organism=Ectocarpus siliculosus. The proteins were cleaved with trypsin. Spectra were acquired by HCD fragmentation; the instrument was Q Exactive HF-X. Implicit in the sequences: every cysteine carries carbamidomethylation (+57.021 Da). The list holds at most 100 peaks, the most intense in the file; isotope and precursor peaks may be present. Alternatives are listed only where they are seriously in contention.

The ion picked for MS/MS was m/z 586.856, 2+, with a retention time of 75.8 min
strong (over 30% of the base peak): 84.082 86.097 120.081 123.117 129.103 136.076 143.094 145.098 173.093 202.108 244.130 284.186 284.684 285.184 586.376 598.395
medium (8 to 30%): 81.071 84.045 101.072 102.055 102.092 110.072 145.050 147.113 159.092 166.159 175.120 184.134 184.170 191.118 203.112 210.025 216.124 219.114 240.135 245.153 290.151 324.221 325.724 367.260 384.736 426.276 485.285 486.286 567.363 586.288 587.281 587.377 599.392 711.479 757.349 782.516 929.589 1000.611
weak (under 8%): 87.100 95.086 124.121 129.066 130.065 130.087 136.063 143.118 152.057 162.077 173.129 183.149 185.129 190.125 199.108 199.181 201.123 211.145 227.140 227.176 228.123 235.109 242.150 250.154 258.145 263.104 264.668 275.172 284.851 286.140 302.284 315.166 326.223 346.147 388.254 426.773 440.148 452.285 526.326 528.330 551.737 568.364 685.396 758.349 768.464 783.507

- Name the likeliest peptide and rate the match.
  * TAAFALPLLQK [confident]

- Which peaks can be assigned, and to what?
  86.097 = imm L/I, 173.093 = b2, 120.081 = imm F, 84.082 = imm K-NH3, 145.098 = a2, 129.103 = y1-H2O, 598.395 = y5, 244.130 = b3, 782.516 = y7, 711.479 = y6, 147.113 = y1, 929.589 = y8, 101.072 = imm Q, 84.045 = imm Q-NH3, 290.151 = AAF internal, 388.254 = y3, 130.087 = y1-NH3, 275.172 = y2, 258.145 = y2-NH3, 452.285 = PLLQ internal, 87.100 = imm L/I isotope